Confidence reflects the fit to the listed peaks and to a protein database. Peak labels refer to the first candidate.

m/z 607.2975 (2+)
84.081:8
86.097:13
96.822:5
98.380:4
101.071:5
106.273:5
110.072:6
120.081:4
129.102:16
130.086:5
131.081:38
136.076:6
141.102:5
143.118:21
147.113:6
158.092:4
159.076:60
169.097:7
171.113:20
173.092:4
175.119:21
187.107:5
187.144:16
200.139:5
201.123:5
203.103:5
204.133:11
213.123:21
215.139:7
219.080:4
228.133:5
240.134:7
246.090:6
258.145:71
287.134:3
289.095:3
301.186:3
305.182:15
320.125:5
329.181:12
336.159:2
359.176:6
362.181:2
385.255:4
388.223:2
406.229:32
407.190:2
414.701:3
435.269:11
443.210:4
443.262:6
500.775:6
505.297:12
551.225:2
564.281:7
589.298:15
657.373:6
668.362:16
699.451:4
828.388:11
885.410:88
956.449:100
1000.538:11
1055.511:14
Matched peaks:
956.449	y9
885.410	y8
258.145	b3
159.076	b2
131.081	a2
406.229	y4
143.118	int(AV-CO)
171.113	int(AV)
129.102	y1-H2O
668.362	y6
305.182	y3
1055.511	y10
505.297	y5
329.181	b4
204.133	y2
828.388	y7
84.081	Imm-K-NH3
240.134	b3-H2O
136.076	Imm-Y
147.113	y1
187.107	y2-NH3
130.086	y1-NH3
203.103	int(TT)
228.133	int(VAG)
201.123	int(VT)
443.210	y8 2+
414.701	y7 2+
289.095	int(AGC[+57.0215])
301.186	a4
388.223	y4-H2O
Top candidate: SAVAGC[+57.0215]YVTTGK
Confidence: 0.99
Calculated mass: 1212.5809 Da
Matched intensity: 72%
Cleavages seen: 10 of 11
Measured neutral mass: 1212.580 Da
Order not fixed by the main ion series: S1-A2

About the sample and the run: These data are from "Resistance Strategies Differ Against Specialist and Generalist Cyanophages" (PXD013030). Conditions of this sample: organism: Synechococcus; treatment: cyanophage infection. Digested with trypsin. The instrument was Q Exactive, and the fragmentation method was HCD.